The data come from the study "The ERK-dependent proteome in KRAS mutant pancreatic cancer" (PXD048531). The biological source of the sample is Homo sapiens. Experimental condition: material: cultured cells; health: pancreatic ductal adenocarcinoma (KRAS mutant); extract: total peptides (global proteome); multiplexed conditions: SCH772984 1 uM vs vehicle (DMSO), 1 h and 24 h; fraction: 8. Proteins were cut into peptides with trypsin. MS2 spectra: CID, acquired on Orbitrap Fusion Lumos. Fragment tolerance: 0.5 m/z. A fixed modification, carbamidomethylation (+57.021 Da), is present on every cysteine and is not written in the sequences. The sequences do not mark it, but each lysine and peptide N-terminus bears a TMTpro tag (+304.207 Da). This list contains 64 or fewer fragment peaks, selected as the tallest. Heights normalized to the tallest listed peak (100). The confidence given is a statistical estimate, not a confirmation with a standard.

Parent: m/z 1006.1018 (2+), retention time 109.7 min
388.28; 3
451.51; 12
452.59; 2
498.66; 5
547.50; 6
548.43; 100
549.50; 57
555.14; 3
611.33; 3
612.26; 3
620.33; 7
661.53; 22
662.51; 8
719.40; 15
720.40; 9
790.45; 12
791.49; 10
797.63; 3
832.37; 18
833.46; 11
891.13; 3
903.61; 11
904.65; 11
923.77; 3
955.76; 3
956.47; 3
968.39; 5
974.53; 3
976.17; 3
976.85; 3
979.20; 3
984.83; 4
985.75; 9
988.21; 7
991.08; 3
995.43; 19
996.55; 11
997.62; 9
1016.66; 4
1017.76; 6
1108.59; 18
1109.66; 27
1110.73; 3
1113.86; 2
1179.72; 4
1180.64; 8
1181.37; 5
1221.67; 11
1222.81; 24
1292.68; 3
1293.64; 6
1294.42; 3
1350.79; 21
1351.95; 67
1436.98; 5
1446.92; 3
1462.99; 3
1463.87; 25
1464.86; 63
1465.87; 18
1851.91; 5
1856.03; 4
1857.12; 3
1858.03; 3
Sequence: EDAVLYLLEIPK - 0.99
PTMs: only the fixed ones
Chemical formula: C82[13C]14H157N15[15N]4O26
Calculated mass: 2010.1898 Da
Mass error: -0.4 ppm
Backbone bonds with an ion: 10 of 11
Protein: Tight junction protein 2 (TJP2, Q9UDY2)
Species: Homo sapiens
Order not shown by the fragments: E1-D2
Assigned peaks: 451.51 y1, 548.43 y2, 661.53 y3, 790.45 y4, 903.61 y5, 1016.66 y6, 1179.72 y7, 1292.68 y8, 1462.99 y10, 620.33 b3, 719.40 b4, 832.37 b5, 995.43 b6, 1108.59 b7, 1221.67 b8, 1350.79 b9, 1463.87 b10, 452.59 y1+i, 662.51 y3+i, 720.40 b4+i, 833.46 b5+i, 996.55 b6+i